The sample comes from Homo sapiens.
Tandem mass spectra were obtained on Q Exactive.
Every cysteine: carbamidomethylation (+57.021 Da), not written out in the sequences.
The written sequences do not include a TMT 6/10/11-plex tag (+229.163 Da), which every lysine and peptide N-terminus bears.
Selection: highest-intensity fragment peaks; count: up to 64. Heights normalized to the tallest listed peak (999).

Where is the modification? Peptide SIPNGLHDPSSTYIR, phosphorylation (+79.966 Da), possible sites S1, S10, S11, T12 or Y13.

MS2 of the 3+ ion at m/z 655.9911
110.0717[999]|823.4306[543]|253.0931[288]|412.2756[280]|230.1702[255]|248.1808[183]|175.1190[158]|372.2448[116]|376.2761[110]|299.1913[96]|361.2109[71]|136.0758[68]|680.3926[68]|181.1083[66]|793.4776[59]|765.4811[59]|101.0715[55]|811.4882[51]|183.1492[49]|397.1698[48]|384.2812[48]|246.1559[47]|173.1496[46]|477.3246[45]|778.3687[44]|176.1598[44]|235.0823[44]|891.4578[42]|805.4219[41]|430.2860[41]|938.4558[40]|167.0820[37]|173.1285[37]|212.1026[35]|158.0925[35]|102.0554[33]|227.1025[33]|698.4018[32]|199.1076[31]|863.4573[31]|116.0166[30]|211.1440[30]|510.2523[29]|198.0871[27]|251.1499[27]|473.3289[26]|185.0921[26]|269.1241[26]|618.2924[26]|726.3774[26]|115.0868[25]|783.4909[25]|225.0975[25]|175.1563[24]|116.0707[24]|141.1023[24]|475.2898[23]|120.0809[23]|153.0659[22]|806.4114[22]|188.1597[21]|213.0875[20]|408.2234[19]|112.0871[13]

b1 at 397.1698, b5 at 778.3687 and y7 at 823.4306 will fit S1 but will not fit S10. Ion evidence (b1 at 397.1698, b5 at 778.3687 and y7 at 823.4306) fits S1, not S11. Putting the modification on S1 matches b1 at 397.1698, b5 at 778.3687 and y7 at 823.4306; putting it on T12 does not. The site of modification is S1; the peptide is S[Phospho]IPNGLHDPSSTYIR.

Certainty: confident, 99%
Annotated peaks:
Imm-H: 110.0717
Imm-R-NH3: 112.0871
Imm-Y: 136.0758
y1-NH3: 158.0925
int. PS-H2O: 167.0820
y1: 175.1190
int. IP-CO: 183.1492
int. PS: 185.0921
int. IP: 211.1440
int. PN: 212.1026
int. DP: 213.0875
int. HD-CO: 225.0975
whole tag: 230.1702
int. LH: 251.1499
int. HD: 253.0931
int. PNG: 269.1241
b1: 397.1698
b2-H3PO4: 412.2756
b2: 510.2523
b5-H3PO4: 680.3926
y6: 726.3774
b5: 778.3687
b6-H3PO4: 793.4776
y7-H2O: 805.4219
y7-NH3: 806.4114
y7: 823.4306
a6: 863.4573
b6: 891.4578
y8: 938.4558